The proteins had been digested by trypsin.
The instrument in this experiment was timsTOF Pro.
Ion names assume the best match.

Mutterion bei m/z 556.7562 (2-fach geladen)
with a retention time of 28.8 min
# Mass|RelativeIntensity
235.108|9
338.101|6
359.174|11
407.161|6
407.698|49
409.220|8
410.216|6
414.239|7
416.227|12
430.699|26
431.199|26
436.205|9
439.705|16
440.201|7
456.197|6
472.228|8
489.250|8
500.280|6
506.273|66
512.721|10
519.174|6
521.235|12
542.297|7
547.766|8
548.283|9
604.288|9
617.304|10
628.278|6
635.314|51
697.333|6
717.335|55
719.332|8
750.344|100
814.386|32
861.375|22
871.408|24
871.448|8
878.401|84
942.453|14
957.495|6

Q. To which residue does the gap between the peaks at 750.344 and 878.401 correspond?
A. A gap of 128.057 fits glutamine (Q), residue mass 128.059.

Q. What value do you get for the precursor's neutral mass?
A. Evaluating 2 × (m/z − 1.00728) gives 1111.498 Da.

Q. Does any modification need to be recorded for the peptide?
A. No, none to report.

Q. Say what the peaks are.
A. y6 (750.34), y7 (878.40), y4 (506.27), y5 (635.31), y7-18^2+ 13C (431.20), y7-18^2+ (430.70), y7-17 (861.38), y7^2+ (439.71), y8^2+ (521.24), y8-17^2+ (512.72), y5-18 (617.30), b2 (235.11), y3 (409.22), y4-17 (489.25)

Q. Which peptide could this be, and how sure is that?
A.
* AYQDEPSFR (secure, 99%)

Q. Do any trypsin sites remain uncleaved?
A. Zero missed sites.

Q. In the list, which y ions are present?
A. y3, y4, y5, y6, y7 and y8.

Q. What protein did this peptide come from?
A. starch synthase (GKD17_08860, A0A858XLW6), residues 159 to 167; it is shared, with other genes numbering 6.

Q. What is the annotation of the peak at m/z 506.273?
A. m/z 506.273 corresponds to y4, i.e. the last 4 residues (PSFR), charge 1+.